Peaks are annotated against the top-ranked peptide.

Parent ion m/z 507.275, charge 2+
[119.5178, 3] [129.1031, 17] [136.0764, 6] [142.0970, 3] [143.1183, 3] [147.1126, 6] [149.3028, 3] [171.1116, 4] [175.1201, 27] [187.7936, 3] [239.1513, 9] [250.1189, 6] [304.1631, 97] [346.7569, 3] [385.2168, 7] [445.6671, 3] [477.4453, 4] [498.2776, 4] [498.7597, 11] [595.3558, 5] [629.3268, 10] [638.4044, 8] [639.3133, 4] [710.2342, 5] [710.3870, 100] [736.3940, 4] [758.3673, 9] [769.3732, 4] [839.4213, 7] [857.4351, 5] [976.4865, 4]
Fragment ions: 175.1201 = y1 | 304.1631 = y2 | 629.3268 = y5 | 758.3673 = y6 | 385.2168 = b3 | 595.3558 = b5 | 710.3870 = b6 | 839.4213 = b7 | 239.1513 = b2-NH3 | 498.7597 = precursor-NH3++
Best match: VREPLDER
Confidence in the match: 99%
Modifications: none
Chemical formula: C42H72N14O15
Calculated monoisotopic mass: 1012.5302 Da
Share of listed intensity explained: 73%
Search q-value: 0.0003

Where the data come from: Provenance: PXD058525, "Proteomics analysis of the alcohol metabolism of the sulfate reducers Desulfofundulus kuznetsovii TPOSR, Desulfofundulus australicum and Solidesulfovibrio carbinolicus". The sample: material: cells; genotype: wild type; treatment: electron donor: methanol; dose: 20 mM; medium: sulfate basal medium with cobalt and vitamin B12; time: mid-exponential phase. The protease used was trypsin. Spectra were recorded on Orbitrap Exploris 480 using HCD fragmentation.